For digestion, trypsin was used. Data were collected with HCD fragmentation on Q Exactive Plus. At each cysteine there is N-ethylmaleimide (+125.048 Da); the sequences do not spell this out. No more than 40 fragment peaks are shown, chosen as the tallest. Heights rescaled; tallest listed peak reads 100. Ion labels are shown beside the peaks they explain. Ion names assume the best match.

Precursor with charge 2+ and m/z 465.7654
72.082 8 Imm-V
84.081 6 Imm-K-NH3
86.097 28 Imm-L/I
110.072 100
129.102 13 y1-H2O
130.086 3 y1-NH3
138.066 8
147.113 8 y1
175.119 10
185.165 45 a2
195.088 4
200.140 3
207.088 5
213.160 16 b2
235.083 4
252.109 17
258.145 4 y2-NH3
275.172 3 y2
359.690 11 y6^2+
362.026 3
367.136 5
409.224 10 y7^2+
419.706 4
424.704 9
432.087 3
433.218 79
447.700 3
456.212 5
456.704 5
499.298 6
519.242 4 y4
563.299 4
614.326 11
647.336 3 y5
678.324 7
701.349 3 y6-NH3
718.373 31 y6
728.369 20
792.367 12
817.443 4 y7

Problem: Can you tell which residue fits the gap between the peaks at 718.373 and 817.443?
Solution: The match is valine (V): gap 99.070, residue mass 99.068.

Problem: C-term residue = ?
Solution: That is lysine (K).

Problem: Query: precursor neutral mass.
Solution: From (m/z − 1.00728) × 2 we get 929.516 Da.

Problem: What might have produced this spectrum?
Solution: LVAKDEQK, high, 99%
Probably mixed in: HNDM[+15.9949]QIR (2+), giving y1 175.119, b2 252.109, b3 367.136, y4 563.299, y5 678.324, y6 792.367